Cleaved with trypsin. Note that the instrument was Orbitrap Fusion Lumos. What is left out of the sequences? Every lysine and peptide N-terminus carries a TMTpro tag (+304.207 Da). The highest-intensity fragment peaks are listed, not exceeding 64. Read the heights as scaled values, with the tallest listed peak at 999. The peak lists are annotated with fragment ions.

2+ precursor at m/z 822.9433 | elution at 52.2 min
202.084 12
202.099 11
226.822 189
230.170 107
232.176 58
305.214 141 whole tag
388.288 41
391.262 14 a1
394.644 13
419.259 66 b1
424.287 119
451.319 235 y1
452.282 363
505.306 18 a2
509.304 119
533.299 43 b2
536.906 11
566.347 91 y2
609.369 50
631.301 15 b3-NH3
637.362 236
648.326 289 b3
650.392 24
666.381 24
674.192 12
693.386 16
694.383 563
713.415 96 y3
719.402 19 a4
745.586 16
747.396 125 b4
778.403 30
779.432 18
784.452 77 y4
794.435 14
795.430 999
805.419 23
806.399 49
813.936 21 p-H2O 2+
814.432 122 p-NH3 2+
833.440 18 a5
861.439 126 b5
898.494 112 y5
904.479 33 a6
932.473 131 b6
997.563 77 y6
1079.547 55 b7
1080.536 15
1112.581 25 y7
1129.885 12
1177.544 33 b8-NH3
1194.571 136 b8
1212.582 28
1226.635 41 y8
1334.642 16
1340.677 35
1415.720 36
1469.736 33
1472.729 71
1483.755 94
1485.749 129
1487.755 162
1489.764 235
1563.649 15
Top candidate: NNDVNAFDK
Certainty: very high
Chemical formula: C59[13C]14H115N15[15N]4O23 | Theoretical neutral mass: 1643.8764 Da | Cleavages seen: 8 of 8